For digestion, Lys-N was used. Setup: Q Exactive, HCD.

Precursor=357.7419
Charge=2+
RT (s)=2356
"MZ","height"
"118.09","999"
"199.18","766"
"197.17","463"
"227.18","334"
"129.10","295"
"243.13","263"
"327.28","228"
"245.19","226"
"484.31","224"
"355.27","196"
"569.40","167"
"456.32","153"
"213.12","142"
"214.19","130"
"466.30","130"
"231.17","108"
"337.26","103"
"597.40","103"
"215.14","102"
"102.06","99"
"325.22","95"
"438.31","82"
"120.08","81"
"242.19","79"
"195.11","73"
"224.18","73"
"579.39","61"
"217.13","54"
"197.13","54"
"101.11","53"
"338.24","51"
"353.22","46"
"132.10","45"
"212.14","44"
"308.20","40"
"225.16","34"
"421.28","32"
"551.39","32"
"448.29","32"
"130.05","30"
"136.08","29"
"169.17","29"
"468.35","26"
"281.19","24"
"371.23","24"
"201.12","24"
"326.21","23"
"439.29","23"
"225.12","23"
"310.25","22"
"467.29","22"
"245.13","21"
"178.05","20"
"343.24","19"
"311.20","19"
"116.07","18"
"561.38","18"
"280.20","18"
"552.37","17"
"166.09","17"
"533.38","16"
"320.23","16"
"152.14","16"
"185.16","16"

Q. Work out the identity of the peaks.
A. 118.09 = y1; 231.17 = y2; 343.24 = a4; 353.22 = b4-H2O; 371.23 = b4; 456.32 = a5; 466.30 = b5-H2O; 484.31 = b5; 569.40 = a6; 579.39 = b6-H2O; 597.40 = b6

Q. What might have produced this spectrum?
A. GLISLLV (0.90)

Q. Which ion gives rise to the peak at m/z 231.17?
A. The peak at m/z 231.17 is the ion y2, which here means the last 2 residues (LV), charge 1+.

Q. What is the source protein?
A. Pyruvate kinase (A0A1I8GFK1), residues 180 to 186 (other genes whose proteins hold it: 25).

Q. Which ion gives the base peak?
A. Peak at m/z 118.09, assigned y1: the last residue (V), charge 1+.